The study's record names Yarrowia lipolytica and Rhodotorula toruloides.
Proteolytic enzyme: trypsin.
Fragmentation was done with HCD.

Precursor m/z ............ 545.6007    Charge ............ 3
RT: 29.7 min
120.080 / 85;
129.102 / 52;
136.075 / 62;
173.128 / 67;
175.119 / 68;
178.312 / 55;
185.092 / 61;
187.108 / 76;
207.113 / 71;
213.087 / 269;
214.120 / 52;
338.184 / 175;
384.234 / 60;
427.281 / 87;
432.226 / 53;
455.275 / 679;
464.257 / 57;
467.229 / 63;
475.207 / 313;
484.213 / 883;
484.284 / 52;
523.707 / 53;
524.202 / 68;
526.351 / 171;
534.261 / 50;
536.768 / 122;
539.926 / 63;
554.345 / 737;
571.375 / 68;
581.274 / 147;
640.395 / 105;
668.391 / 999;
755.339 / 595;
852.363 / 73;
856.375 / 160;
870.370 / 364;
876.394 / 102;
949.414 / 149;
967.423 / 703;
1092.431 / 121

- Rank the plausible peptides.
  RGIGAVNPDSSNEYR
Certainty: 0.99

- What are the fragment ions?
  b7: 668.391
y8++: 484.213
b6: 554.345
y8: 967.423
b5: 455.275
y6: 755.339
y7: 870.370
y8-H2O++: 475.207
internal PD: 213.087
y2: 338.184
a6: 526.351
y8-H2O: 949.414
y4: 581.274
a7: 640.395
a5: 427.281
y7-H2O: 852.363
y1: 175.119
y3: 467.229
precursor-NH3+++: 539.926
imm. Y: 136.075
internal PD-CO: 185.092
b4: 384.234
b9-NH3++: 432.226
internal VN: 214.120

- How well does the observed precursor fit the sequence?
  The theoretical m/z is 545.6009, which gives an error of -0.4 ppm.

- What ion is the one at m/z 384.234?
  Ion: b4. m/z: 384.234. Corresponds to the first 4 residues (RGIG), charge 1+.